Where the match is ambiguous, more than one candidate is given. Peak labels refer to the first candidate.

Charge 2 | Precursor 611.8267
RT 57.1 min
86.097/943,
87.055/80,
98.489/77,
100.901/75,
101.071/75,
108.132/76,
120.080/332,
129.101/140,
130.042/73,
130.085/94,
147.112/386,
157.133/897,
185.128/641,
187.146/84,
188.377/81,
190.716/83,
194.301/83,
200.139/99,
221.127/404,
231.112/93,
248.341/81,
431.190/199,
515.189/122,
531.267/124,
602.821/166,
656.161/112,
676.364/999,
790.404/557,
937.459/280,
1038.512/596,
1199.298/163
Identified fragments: y1 +K 147.112; y5 676.364; y6 +N 790.404; y7 +F 937.459; y8 +T 1038.512; b2 +AL 185.128; y1-H2O 129.101; y1-NH3 130.085; a2 157.133; parent-H2O++ 602.821; int. PE[+57.0215]F 431.190; Imm-L/I 86.097; Imm-N 87.055; Imm-F 120.080
Top hit: ALTFNPE[+57.0215]FVK, 70%
Observed mass: 1221.639 Da

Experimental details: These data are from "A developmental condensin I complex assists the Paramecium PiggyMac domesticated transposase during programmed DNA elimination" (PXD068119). This sample is of Paramecium tetraurelia origin. Protein cleavage by trypsin. Instrument | timsTOF Pro 2.